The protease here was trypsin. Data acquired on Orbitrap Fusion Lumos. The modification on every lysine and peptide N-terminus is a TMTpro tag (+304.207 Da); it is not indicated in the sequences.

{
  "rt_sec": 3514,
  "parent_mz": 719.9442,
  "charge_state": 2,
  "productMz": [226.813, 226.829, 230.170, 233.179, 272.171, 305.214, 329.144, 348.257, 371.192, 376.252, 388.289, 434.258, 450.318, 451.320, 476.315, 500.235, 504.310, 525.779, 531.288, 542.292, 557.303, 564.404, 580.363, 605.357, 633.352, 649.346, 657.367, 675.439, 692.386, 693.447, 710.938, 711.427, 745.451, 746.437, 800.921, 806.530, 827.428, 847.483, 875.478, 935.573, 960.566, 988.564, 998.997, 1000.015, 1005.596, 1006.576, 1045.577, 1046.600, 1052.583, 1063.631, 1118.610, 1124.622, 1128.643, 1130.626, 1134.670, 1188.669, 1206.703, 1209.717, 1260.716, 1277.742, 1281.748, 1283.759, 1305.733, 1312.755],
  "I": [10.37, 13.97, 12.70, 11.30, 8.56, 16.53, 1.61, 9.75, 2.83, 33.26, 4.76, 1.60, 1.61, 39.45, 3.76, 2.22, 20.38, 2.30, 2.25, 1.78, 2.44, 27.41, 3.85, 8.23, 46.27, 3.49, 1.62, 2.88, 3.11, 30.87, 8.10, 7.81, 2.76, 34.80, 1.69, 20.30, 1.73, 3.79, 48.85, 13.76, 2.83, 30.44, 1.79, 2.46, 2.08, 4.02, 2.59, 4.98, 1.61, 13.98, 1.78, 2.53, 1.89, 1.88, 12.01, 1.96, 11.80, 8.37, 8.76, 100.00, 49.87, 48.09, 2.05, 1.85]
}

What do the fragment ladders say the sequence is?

The precursor is at m/z 719.9442, its charge is 2+, and its neutral mass is 1437.874 Da.

y series, C-terminal residue first, counted from water plus a proton (19.018):
y1 451.320: +432.302 = K(+304.21)
y2 564.404: +113.084 = L/I
y3 693.447: +129.043 = E
y4 806.530: +113.083 = L/I
y5 935.573: +129.043 = E
y6 1063.631: +128.058 = Q
Interval from the last y ion to the full peptide (MH+): 375.25 = A with the terminal +304.21

The b-ion series, read from the N-terminus, with a start of 1.007 (one proton):
b1 376.252: +375.245 = A with the terminal +304.21
b2 504.310: +128.058 = Q
b3 633.352: +129.042 = E
b4 746.437: +113.085 = L/I
b5 875.478: +129.041 = E
b6 988.564: +113.086 = L/I
Beyond the last b ion, up to the whole peptide (MH+, less water): 432.31 = K(+304.21)

The peptide assignment is AQEIELK, for which the calculated mass is 1437.869 Da. Note that the steps do not separate L from I.

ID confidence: 99%
Peak annotations: 305.214 = cleaved tag, 348.257 = a1, 371.192 = internal QEI, 376.252 = b1, 451.320 = y1, 476.315 = a2, 500.235 = internal QEIE, 504.310 = b2, 564.404 = y2, 605.357 = a3, 633.352 = b3, 675.439 = y3-H2O, 693.447 = y3, 710.938 = precursor-H2O 2+, 711.427 = precursor-NH3 2+, 746.437 = b4, 806.530 = y4, 847.483 = a5, 875.478 = b5, 935.573 = y5, 960.566 = a6, 988.564 = b6, 1046.600 = y6-NH3, 1063.631 = y6